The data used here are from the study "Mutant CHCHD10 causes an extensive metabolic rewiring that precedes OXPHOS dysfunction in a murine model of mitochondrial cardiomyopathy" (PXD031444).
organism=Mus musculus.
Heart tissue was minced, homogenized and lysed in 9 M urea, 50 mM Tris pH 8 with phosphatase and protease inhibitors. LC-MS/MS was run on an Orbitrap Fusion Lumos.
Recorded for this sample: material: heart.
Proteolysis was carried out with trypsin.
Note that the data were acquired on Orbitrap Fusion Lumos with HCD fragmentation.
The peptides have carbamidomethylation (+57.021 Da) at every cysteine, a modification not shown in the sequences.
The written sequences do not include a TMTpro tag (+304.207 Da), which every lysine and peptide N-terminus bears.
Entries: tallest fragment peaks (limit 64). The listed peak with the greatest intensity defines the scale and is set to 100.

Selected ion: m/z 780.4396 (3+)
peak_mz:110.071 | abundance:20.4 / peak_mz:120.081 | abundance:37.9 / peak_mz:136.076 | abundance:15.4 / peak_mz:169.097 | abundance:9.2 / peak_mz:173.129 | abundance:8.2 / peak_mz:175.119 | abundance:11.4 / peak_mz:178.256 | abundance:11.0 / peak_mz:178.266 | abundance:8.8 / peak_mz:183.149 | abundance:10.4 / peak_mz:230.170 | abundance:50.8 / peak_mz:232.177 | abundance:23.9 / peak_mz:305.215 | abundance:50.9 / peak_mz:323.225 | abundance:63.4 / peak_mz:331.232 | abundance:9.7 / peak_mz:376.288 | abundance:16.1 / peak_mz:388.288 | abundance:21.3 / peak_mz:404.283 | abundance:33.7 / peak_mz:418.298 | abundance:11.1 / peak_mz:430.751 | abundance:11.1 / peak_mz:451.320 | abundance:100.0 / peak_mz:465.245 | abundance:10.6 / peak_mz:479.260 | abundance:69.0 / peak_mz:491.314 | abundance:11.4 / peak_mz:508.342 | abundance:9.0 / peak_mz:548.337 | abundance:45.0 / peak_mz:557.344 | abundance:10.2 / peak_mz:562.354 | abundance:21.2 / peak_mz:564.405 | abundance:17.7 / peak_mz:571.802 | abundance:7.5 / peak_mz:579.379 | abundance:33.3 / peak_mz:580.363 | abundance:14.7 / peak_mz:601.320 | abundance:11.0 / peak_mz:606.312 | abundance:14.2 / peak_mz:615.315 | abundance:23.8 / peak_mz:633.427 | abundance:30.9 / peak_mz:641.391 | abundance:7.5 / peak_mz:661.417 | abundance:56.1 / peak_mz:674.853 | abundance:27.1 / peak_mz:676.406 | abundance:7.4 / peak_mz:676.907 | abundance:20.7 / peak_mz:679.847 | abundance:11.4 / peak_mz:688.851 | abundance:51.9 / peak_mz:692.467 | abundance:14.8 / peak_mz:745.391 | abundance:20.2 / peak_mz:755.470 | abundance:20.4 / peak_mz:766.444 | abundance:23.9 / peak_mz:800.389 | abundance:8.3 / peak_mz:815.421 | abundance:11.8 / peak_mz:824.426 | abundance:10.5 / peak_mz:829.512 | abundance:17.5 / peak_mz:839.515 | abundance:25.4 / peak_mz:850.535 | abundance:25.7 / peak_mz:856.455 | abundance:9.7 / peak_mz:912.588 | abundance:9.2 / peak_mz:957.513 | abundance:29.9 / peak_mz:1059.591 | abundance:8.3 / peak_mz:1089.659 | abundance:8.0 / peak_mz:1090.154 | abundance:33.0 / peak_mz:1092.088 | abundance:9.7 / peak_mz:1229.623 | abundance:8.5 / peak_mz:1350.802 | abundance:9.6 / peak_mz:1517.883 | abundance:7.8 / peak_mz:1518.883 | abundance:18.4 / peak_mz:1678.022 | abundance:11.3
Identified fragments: y1 +K = 451.320 | y2 +Q = 579.379 | y3 +I = 692.467 | y5 +AS = 850.535 | b5 = 957.513 | b5²⁺ = 479.260 | b7²⁺ +GQ = 571.802 | b8 +S = 1229.623 | b8²⁺ = 615.315 | b9²⁺ +F = 688.851 | b10²⁺ +I = 745.391 | b12²⁺ +AS = 824.426 | y2-NH3 = 562.354 | b8-H2O²⁺ = 606.312 | b9-H2O²⁺ = 679.847 | b12-H2O²⁺ = 815.421 | imm(F) = 120.081 | imm(Y) = 136.076 | tag ion = 305.215
Leading candidate: RAYFN(deam)GQSFIASIQK
P(correct): 98%
Calculated monoisotopic mass: 2338.2931 Da
Precursor error: +1.7 ppm
Explained intensity: 40%
Bonds covered: 8 of 14
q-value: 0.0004
Protein: Laminin subunit alpha-4 (Lama4, P97927)
Protein positions: 1231-1245